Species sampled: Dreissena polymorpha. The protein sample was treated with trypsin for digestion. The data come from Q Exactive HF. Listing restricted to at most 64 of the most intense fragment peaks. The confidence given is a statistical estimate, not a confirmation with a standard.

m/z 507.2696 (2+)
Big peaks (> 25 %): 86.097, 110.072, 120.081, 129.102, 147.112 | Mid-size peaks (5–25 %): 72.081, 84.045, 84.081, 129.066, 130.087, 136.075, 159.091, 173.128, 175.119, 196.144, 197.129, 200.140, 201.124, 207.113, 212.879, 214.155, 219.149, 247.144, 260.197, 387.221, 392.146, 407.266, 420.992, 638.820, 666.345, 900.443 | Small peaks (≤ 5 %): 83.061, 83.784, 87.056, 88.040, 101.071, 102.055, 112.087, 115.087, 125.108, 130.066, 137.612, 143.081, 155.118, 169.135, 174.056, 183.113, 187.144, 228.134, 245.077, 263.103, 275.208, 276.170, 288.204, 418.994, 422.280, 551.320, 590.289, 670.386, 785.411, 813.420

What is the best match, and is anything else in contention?
LSFDEFKK, 0.99

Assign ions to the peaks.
{"y1": 147.112, "y2": 275.208, "y3": 422.280, "y4": 551.320, "y5": 666.345, "y6": 813.420, "y7": 900.443, "b2": 201.124, "y1-H2O": 129.102, "y1-NH3": 130.087, "b2-H2O": 183.113, "a2": 173.128, "int(FDE)": 392.146, "immonium E-H2O": 84.045, "immonium K-NH3": 84.081, "immonium L/I": 86.097, "immonium D": 88.040, "immonium E": 102.055, "immonium F": 120.081}